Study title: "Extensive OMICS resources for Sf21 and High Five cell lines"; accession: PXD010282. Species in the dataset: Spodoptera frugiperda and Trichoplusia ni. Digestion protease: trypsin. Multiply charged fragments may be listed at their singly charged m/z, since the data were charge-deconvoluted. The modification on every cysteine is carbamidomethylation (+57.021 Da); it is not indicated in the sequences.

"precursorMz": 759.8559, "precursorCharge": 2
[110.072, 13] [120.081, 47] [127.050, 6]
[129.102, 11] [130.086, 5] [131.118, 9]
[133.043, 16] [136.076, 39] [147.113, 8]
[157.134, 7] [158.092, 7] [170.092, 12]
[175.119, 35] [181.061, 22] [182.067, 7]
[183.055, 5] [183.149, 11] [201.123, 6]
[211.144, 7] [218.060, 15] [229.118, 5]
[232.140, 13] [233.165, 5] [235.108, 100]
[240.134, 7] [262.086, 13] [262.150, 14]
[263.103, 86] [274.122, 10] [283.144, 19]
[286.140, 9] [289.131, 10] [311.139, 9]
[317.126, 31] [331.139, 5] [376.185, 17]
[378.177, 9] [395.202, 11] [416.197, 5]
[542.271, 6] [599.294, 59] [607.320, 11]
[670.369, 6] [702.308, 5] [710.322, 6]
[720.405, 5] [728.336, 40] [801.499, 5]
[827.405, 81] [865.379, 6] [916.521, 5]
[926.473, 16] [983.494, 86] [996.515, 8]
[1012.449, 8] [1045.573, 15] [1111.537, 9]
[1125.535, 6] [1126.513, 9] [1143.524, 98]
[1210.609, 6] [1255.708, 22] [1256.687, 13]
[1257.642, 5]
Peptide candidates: {"DFICGVVEGFYGR": "confident"}
Mods: only the fixed ones
Chemical formula: C69H99N17O20S
Theoretical neutral mass: 1517.6973 Da
Precursor mass error: -0.0 ppm
Matched intensity: 73%
Bond coverage: 11 of 12
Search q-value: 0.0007
Precursor neutral mass: 1517.697 Da
Annotation:
y1: 175.119
y2: 232.140
y3: 395.202
y4: 542.271
y5: 599.294
y6: 728.336
y7: 827.405
y8: 926.473
y9: 983.494
y10: 1143.524
b2: 263.103
b3: 376.185
y1-NH3: 158.092
y3-NH3: 378.177
y6-H2O: 710.322
a2: 235.108
internal VE-CO: 201.123
internal CG: 218.060
internal VE: 229.118
internal IC: 274.122
internal FY-CO: 283.144
internal VEG: 286.140
internal FY: 311.139
internal CGV: 317.126
internal CGVV: 416.197
immonium F: 120.081
immonium C(cam): 133.043
immonium Y: 136.076